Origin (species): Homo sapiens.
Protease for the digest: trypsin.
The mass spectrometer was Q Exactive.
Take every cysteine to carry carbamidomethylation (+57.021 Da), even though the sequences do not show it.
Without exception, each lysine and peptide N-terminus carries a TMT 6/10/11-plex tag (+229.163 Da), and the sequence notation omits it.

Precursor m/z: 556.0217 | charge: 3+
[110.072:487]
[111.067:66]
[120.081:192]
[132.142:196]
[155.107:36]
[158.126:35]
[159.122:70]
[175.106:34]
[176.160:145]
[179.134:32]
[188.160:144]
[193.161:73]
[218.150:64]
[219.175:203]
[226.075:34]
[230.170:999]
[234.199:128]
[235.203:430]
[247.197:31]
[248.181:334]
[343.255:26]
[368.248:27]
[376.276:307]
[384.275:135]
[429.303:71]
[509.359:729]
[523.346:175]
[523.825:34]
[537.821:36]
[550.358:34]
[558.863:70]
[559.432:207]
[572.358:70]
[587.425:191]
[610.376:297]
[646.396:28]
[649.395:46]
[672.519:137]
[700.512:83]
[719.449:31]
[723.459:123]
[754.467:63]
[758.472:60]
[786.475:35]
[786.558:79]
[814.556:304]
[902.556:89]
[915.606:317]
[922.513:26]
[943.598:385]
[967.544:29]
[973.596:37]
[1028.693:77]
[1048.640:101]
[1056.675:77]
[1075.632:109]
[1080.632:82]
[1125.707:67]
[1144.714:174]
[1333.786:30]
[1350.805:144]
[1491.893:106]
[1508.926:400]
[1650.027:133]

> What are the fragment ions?
120.081 imm F, 230.170 intact tag, 376.276 y1, 523.346 y2, 559.432 a1, 572.358 b6 2+, 587.425 b1, 610.376 y3, 672.519 a2, 700.512 b2, 723.459 y4, 786.558 a3, 814.556 b3, 915.606 a4, 943.598 b4, 1028.693 a5, 1056.675 b5, 1125.707 b6-H2O

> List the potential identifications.
KLNELSFK
Conf.: confident, 99%

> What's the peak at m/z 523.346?
m/z 523.346: y2, the last 2 residues (FK), charge 1+.

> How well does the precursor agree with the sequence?
From the calculated m/z, 556.0217, an error of -0.1 ppm follows.